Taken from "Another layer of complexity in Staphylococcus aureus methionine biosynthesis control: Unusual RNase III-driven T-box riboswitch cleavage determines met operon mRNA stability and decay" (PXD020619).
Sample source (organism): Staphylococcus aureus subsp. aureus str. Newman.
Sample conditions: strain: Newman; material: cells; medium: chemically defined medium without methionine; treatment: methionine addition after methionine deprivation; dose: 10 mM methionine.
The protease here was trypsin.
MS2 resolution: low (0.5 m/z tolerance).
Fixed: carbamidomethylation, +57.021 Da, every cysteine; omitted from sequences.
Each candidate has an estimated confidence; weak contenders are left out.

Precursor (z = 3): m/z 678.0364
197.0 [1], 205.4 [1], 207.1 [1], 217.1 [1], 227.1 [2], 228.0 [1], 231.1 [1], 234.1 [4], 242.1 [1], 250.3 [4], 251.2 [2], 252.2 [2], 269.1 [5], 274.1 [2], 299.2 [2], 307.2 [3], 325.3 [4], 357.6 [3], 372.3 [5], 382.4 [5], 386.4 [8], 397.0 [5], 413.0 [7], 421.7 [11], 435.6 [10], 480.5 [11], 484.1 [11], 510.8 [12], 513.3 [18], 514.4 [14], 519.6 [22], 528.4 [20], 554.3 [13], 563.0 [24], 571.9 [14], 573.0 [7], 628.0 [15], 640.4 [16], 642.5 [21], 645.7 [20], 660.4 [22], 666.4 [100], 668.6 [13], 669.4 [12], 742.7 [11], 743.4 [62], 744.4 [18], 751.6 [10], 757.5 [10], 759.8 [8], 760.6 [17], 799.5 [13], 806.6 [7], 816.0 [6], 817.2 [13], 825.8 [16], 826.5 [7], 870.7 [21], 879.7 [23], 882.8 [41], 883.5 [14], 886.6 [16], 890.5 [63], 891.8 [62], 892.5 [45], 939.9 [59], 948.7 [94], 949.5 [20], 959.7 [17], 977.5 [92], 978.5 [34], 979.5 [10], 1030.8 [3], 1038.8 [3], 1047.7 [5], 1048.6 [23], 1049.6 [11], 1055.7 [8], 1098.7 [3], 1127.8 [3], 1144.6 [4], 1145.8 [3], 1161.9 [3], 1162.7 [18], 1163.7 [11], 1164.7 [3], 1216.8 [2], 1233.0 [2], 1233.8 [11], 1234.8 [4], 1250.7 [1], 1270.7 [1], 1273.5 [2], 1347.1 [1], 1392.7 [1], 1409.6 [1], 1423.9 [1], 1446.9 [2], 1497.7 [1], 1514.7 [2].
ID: K[Label:13C(6)15N(2)]IGK[Label:13C(6)15N(2)]DQIANASFTEMLNK[Label:13C(6)15N(2)] [99%]
Calculated monoisotopic mass: 2031.0885 Da; Precursor error: -0.6 ppm; Explained intensity: 61%; Protein match: Foldase protein PrsA (prsA, A6QI23); Location: 49-66; Measured neutral mass: 2031.087 Da; Residues the ladder does not order: K4-I7
Fragment matches: 269.1 is y2 | 382.4 is y3 | 513.3 is y4 | 642.5 is y5 | 743.4 is y6 | 372.3 is y6 2+ | 890.5 is y7 | 977.5 is y8 | 1048.6 is y9 | 1162.7 is y10 | 1233.8 is y11 | 891.8 is y16 2+ | 948.7 is y17 2+ | 250.3 is b2 | 307.2 is b3 | 799.5 is b7 | 870.7 is b8 | 1055.7 is b10 | 528.4 is b10 2+ | 571.9 is b11 2+ | 645.7 is b12 2+ | 760.6 is b14 2+ | 825.8 is b15 2+ | 882.8 is b16 2+ | 939.9 is b17 2+ | 1144.6 is y10-H2O | 519.6 is b10-H2O 2+ | 563.0 is b11-H2O 2+ | 751.6 is b14-H2O 2+ | 817.2 is b15-H2O 2+ | 744.4 is y6 isotope | 978.5 is y8 isotope | 1049.6 is y9 isotope | 1145.8 is y10-H2O isotope | 1163.7 is y10 isotope | 1234.8 is y11 isotope